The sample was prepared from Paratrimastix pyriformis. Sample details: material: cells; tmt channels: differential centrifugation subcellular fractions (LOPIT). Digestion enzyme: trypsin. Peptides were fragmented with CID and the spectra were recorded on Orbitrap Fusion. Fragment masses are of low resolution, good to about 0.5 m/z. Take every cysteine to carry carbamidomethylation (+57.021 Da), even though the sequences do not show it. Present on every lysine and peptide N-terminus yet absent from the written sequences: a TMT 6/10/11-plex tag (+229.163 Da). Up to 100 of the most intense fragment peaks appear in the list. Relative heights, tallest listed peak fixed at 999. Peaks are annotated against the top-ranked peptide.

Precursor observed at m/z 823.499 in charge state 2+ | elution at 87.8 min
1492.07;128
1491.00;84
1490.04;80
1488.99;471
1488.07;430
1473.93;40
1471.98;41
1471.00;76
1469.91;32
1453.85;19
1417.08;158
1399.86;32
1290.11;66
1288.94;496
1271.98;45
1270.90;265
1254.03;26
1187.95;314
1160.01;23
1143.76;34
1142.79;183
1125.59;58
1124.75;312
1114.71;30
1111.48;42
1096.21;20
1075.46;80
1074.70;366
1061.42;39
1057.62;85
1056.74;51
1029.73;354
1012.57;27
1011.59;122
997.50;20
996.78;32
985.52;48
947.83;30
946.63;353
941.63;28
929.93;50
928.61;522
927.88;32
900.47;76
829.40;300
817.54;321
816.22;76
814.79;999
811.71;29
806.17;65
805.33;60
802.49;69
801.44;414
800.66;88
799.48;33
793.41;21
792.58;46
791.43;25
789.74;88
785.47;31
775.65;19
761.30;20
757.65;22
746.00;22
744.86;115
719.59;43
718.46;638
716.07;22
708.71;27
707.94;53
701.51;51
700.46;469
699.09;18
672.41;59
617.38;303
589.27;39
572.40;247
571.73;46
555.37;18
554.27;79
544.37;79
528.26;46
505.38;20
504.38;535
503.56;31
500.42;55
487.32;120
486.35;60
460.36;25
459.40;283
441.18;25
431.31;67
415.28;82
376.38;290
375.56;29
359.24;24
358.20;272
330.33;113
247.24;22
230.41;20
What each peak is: 376.38 [y1 +K], 504.38 [y2 +Q], 617.38 [y3 +I], 718.46 [y4 +T], 817.54 [y5 +V], 946.63 [y6 +E], 1074.70 [y7 +Q], 1187.95 [y8 +L], 1288.94 [y9 +T], 358.20 [b1 +Q], 459.40 [b2 +T], 572.40 [b3 +L], 700.46 [b4 +Q], 829.40 [b5 +E], 928.61 [b6 +V], 1029.73 [b7 +T], 1142.79 [b8 +I], 486.35 [y2-H2O], 487.32 [y2-NH3], 799.48 [y5-H2O], 800.66 [y5-NH3], 1056.74 [y7-H2O], 1057.62 [y7-NH3], 441.18 [b2-H2O], 554.27 [b3-H2O], 1011.59 [b7-H2O], 1124.75 [b8-H2O], 330.33 [a1], 431.31 [a2], 544.37 [a3], 672.41 [a4], 1114.71 [a8], 1270.90 [b9 or y9-H2O], 814.79 [prec-H2O++], 460.36 [b2 isotope], 505.38 [y2 isotope], 719.59 [y4 isotope], 947.83 [y6 isotope], 1143.76 [b8 isotope], 1290.11 [y9 isotope]
Call: QTLQEVTIQK
ID confidence: 0.99
Elemental formula: C67[13C]8H130N16[15N]2O22; Bond coverage: 9 of 9; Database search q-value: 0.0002; Protein: Uncharacterized protein (PAPYR_4648, A0ABQ8UPB0); Measured neutral mass: 1644.983 Da